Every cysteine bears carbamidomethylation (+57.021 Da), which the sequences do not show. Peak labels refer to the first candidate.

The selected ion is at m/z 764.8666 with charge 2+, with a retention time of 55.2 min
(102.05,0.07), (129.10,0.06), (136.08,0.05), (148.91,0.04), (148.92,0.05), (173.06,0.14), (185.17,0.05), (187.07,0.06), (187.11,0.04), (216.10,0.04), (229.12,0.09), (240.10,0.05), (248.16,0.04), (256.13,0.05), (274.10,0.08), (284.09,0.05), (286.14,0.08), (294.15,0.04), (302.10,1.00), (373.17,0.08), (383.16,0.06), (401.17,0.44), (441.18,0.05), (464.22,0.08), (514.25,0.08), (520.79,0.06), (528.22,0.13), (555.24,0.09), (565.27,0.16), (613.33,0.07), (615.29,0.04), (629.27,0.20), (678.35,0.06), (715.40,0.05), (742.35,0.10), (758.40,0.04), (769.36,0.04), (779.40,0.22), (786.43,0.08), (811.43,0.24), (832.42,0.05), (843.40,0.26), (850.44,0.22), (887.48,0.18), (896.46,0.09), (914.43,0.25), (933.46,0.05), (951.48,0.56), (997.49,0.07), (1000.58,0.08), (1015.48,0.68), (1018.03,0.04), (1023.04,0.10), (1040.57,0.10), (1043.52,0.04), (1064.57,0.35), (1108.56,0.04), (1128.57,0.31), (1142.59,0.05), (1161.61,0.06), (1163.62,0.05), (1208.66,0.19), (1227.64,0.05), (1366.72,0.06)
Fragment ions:
y2 +M(ox)K 294.15
y3 +M(ox) 441.18
y4 +S 528.22
y5 +T 629.27
y6 +I 742.35
y7 +T 843.40
y8 +A 914.43
y9 +T 1015.48
y10 +I 1128.57
y11 +V 1227.64
b2 +DG 173.06
b3 +E 302.10
b4 +V 401.17
b5 +I 514.25
b6 +T 615.29
y1-H2O 129.10
y4-CH4SO 464.22
y5-CH4SO 565.27
y6-CH4SO 678.35
y7-CH4SO 779.40
y8-CH4SO 850.44
y9-CH4SO 951.48
y10-CH4SO 1064.57
b3-H2O 284.09
b4-H2O 383.16
a3 274.10
a4 373.17
int(GE) 187.07
int(EV) 229.12
int(GEV) 286.14
imm(E) 102.05
Shortlist:
1. DGEVITATITSM(ox)M(ox)K (almost certain, 99%)
Theoretical neutral mass: 1527.7160 Da
Intensity explained: 72%
Bonds covered: 11 of 13
Protein's organism: Toxoplasma gondii
Stretches of unproven order: D1-G2, M13-K14

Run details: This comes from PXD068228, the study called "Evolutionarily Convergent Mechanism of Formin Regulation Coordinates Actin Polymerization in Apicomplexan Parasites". The biological source of the sample is Toxoplasma gondii ME49. Sample conditions: strain: ME49; extract: in-gel tryptic digest. Protease used: trypsin. Acquisition instrument: Orbitrap Eclipse.